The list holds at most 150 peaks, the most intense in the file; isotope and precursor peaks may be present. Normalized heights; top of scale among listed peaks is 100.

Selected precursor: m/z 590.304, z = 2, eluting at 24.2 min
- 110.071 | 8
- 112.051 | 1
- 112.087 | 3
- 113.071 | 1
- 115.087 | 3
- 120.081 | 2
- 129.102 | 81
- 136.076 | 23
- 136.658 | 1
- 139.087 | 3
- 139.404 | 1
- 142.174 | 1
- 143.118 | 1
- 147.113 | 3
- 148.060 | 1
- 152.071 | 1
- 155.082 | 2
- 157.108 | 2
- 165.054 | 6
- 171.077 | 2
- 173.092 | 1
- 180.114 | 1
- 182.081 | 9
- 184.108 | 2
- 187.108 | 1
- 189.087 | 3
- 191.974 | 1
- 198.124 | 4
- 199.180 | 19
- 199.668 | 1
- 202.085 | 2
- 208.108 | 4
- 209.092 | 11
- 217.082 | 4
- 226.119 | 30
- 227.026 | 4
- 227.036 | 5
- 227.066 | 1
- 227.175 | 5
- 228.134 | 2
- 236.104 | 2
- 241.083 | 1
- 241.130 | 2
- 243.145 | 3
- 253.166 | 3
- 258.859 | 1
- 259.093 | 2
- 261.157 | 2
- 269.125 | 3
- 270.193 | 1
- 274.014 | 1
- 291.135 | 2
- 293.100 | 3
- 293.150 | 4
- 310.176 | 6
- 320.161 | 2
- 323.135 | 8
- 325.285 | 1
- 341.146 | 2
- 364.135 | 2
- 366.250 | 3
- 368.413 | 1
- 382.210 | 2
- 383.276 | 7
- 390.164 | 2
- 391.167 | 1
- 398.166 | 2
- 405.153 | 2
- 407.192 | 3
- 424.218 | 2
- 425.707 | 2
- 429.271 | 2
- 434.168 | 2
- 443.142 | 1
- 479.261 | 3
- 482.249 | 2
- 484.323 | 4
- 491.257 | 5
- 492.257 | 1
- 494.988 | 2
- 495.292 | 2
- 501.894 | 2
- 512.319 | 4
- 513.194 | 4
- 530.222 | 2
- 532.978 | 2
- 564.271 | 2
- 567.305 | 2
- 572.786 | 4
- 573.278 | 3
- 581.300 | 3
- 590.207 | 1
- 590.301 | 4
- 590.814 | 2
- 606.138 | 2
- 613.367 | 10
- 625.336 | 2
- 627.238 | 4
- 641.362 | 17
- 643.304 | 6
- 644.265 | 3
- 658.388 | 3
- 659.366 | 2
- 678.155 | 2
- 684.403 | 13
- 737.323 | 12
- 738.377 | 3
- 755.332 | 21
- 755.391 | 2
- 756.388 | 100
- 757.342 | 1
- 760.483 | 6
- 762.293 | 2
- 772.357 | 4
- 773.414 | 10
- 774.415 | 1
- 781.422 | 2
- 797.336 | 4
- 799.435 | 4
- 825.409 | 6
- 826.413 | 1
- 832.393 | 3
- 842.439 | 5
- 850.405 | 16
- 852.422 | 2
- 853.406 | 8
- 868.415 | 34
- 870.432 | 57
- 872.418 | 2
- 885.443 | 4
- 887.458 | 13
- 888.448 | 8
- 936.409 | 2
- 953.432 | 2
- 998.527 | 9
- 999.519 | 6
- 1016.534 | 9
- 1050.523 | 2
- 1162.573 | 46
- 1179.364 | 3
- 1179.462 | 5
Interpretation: LLREEDNKY (high, 99%)
Modified residues: none; Elemental formula: C51H82N14O18; Calculated mass: 1178.5932 Da; Matched intensity: 38%; Bond coverage: 7 of 8; Protein match: Stromal membrane-associated protein 1 (SMAP1, Q8IYB5); Residues: 24-32; Neutral mass: 1178.593 Da
Interpreted peaks: 182.08 y1, 310.18 y2, 424.22 y3, 797.34 y6, 953.43 y7, 227.18 b2, 383.28 b3, 512.32 b4, 641.36 b5, 756.39 b6, 870.43 b7, 998.53 b8, 293.15 y2-NH3, 407.19 y3-NH3, 390.16 y6-H2O^2+, 936.41 y7-NH3, 366.25 b3-NH3, 495.29 b4-NH3, 738.38 b6-H2O, 852.42 b7-H2O, 853.41 b7-NH3, 491.26 b8-NH3^2+, 199.18 a2, 484.32 a4, 613.37 a5, 842.44 a7, 581.30 p-H2O^2+, 590.30 p^2+, 530.22 internal REED, 112.09 immonium R-NH3, 136.08 immonium Y

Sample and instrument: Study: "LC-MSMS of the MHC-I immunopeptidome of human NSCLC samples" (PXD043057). Organism(s): Homo sapiens. Experimental condition: material: lung tumor tissue; clinical group: non-small cell lung carcinoma; extract: MHC class I immunoprecipitation (W6/32), eluted peptides. No enzymatic digestion preceded the measurement of these peptides. The instrument was orbitrap.